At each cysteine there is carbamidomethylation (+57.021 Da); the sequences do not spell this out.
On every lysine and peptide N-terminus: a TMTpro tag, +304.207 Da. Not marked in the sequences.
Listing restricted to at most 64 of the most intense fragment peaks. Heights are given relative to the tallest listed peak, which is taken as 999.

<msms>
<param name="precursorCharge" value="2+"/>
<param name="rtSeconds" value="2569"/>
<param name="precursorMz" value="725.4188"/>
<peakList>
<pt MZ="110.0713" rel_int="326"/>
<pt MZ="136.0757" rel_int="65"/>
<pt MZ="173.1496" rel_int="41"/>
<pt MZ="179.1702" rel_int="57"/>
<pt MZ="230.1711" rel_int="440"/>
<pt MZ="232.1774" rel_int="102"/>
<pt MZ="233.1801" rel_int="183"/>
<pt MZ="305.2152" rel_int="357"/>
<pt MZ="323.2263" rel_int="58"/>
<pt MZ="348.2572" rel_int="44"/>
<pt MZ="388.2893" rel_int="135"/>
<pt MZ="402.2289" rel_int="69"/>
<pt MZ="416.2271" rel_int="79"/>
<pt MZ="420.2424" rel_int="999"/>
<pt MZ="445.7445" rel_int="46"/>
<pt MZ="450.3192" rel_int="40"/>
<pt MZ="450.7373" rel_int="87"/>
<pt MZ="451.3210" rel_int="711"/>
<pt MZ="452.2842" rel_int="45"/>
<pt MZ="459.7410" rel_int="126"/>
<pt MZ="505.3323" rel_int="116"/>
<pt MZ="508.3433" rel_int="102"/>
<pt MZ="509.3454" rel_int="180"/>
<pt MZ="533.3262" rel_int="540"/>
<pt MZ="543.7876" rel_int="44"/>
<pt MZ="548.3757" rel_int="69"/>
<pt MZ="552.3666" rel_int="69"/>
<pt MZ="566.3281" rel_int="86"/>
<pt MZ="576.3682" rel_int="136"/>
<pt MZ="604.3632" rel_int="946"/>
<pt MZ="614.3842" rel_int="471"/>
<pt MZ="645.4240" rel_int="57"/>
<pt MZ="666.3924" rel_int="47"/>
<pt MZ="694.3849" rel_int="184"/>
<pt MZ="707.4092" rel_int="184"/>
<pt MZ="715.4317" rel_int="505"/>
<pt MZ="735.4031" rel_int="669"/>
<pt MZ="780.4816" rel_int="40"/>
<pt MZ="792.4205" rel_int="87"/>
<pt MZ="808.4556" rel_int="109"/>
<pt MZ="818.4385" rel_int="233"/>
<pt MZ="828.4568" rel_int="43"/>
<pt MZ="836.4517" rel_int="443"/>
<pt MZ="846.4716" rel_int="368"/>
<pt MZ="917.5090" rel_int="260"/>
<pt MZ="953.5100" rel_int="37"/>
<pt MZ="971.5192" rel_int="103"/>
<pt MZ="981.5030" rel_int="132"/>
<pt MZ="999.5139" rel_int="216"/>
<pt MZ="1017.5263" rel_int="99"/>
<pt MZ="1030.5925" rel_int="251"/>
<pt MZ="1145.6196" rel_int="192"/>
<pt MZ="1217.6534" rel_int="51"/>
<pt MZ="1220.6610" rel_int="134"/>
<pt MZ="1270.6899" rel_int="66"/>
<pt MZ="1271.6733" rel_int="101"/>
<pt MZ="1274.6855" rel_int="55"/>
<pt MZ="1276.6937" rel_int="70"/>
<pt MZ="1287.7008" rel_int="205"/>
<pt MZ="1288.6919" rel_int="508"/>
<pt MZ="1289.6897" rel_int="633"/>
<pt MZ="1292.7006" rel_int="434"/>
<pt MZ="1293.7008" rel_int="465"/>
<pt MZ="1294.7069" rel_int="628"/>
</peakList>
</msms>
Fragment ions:
- y1 +K, 451.32
- y2 +Y, 614.38
- y3 +T, 715.43
- y4 +M, 846.47
- y5 +A, 917.51
- y6 +L, 1030.59
- b1 +D, 420.24
- b2 +L, 533.33
- b3 +A, 604.36
- b4 +M, 735.40
- b5 +T, 836.45
- b6 +Y, 999.51
- y4-H2O, 828.46
- b5-H2O, 818.44
- b6-H2O, 981.50
- a2, 505.33
- a3, 576.37
- a4, 707.41
- a5, 808.46
- a6, 971.52
- imm Y, 136.08
- cleaved tag, 305.22
Shortlist: {"DLAMTYK": "almost certain, 99%"}
Molecular formula: C53[13C]14H110N10[15N]4O18S
Monoisotopic mass: 1448.8194 Da
Precursor error: +2.5 ppm
Cleavages seen: 6 of 6
Observed mass: 1448.823 Da
Order not fixed by the main ion series: none

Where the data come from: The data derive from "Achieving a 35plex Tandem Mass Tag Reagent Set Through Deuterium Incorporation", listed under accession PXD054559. The sample was prepared from Homo sapiens. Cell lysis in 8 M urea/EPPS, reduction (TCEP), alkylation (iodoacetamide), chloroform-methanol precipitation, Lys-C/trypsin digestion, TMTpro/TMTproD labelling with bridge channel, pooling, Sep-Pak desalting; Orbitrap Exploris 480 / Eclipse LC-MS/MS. Sample details: material: cells. Enzymatic digestion was performed using trypsin. Dissociation method: HCD.